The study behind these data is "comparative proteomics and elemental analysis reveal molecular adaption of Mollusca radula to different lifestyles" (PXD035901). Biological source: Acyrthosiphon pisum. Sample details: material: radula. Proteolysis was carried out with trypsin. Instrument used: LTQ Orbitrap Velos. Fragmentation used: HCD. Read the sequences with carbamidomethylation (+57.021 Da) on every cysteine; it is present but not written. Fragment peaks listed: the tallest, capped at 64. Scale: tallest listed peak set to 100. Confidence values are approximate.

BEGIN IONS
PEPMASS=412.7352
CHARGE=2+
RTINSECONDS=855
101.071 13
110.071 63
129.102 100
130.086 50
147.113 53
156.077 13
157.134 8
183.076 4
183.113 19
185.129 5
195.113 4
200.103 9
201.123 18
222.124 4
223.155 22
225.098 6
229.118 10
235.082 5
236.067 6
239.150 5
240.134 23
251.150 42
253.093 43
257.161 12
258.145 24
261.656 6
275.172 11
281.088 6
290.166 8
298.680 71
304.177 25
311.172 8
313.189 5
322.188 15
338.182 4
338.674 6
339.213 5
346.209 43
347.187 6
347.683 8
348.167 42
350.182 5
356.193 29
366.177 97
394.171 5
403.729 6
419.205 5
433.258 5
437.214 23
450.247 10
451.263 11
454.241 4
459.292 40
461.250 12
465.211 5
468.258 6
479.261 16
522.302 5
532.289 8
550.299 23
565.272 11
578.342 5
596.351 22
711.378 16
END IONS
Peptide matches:
* HLDIAQK | fairly high
Molecular formula: C36H61N11O11 | Monoisotopic mass: 823.4552 Da | Bond coverage: 5 of 6 | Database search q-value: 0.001 | Order not shown by the fragments: H1-L2
Identified fragments:
| m/z | ion |
|---|---|
| 101.071 | Imm-Q |
| 110.071 | Imm-H |
| 129.102 | y1-H2O |
| 130.086 | y1-NH3 |
| 147.113 | y1 |
| 157.134 | int IA-CO |
| 185.129 | int IA |
| 200.103 | int AQ |
| 201.123 | int LD-CO |
| 223.155 | a2 |
| 229.118 | int LD |
| 240.134 | b4²⁺ |
| 251.150 | b2 |
| 257.161 | y2-H2O |
| 258.145 | y2-NH3 |
| 275.172 | y2 |
| 313.189 | int IAQ |
| 338.182 | a3 |
| 346.209 | y3 |
| 348.167 | b3-H2O |
| 366.177 | b3 |
| 403.729 | parent-H2O²⁺ |
| 451.263 | a4 |
| 459.292 | y4 |
| 461.250 | b4-H2O |
| 479.261 | b4 |
| 522.302 | a5 |
| 532.289 | b5-H2O |
| 550.299 | b5 |